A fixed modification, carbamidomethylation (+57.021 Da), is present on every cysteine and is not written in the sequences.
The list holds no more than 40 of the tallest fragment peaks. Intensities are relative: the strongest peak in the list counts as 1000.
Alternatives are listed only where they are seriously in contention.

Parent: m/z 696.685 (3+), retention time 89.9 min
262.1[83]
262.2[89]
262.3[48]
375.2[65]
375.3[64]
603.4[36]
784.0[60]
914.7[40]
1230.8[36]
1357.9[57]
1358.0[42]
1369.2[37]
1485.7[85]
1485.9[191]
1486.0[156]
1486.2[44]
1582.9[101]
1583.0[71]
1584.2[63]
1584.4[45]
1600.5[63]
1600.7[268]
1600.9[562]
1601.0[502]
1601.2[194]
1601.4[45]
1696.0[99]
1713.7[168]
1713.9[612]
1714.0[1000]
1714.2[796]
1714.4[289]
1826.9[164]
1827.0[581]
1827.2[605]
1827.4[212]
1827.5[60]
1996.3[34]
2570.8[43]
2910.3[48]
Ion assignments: 262.2 (b2); 375.2 (b3); 603.4 (b5); 1230.8 (y10); 1485.9 (y13); 1582.9 (y14-18); 1600.9 (y14); 1696.0 (y15-18); 1714.0 (y15); 1827.2 (y16)
Interpretation: FNIIDTPGHVDFTVEVER
Confidence: 85%
Other candidates: something else, 15%
Modified residues: none
Molecular formula: C94H142N24O30
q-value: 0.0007
Protein match: Elongation factor G (fusA, Q6MU82)
Residues: 77-94
Precursor neutral mass: 2087.033 Da
Order not fixed by the main ion series: F1-N2, T6-G8, H9-R18

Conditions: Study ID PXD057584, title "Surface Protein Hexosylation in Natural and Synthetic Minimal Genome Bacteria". The study covers Mycoplasmoides genitalium G37 and Mycoplasma mycoides subsp. capri str. GM12. Proteins were digested with trypsin. Source instrument: LTQ Orbitrap Velos Pro. The fragment scans are low resolution (about ±0.5 m/z).